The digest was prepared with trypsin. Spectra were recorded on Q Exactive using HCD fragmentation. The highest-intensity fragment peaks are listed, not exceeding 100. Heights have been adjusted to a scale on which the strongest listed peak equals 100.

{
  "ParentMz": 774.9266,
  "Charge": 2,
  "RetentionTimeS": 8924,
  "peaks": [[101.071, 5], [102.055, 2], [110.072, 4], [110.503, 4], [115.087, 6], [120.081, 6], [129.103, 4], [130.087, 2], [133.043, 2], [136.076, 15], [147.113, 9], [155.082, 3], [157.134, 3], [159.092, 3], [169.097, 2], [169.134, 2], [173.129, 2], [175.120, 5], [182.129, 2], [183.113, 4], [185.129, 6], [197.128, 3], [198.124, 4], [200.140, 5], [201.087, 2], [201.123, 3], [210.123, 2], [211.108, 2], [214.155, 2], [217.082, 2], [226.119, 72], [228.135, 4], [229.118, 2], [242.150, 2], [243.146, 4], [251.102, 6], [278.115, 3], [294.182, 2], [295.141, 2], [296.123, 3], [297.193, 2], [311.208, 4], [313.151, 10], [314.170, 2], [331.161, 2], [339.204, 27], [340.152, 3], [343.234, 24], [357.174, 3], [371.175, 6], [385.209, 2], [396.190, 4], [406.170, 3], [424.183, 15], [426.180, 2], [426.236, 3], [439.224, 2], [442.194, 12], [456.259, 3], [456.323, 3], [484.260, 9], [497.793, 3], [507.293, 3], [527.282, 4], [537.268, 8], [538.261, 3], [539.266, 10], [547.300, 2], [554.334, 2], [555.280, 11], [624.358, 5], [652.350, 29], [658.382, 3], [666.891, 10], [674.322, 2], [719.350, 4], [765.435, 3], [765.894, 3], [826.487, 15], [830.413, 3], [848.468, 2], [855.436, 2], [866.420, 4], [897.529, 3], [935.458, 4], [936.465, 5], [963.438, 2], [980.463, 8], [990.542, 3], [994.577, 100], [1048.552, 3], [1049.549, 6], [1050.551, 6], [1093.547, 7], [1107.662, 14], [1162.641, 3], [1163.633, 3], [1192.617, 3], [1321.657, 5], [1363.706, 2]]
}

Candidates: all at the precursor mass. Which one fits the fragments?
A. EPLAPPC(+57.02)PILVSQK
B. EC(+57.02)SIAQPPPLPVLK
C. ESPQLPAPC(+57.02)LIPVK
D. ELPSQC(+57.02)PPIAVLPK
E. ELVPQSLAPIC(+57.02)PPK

Choose C, ESPQLPAPC(+57.02)LIPVK. Matched ions (b and y): 1 for A, 4 for B, 14 for C, 7 for D and 1 for E.

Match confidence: secure
Annotated peaks: y_9+ (994.577); int PAPC(+57.02)LI (652.350); int PQL (339.204); y_3+ (343.234); b_4-H2O+ (424.183); y_7+ (826.487); y_10+ (1107.662); b_4+ (442.194); b_5+ (555.280); int PAPC(+57.02)L (539.266); int SPQ (313.151); y_12++ (666.891); int PC(+57.02)LI (484.260); y_1+ (147.113); b_5-H2O+ (537.268); b_10+ (1093.547); int PC(+57.02)L (371.175); imm. Q (101.071); a_5+ (527.282); y_1-H2O+ (129.103); b_3-H2O+ (296.123); y_12-NH3++ (658.382); y_4+ (456.323); y_8+ (897.529); y_9++ (497.793); int PQLPA (507.293); int SPQL (426.236); y_1-NH3+ (130.087); a_1+ (102.055); y_10++ (554.334); imm. C(cam) (133.043); int SPQ-H2O (295.141); b_2+ (217.082); int PAPC(+57.02) (426.180)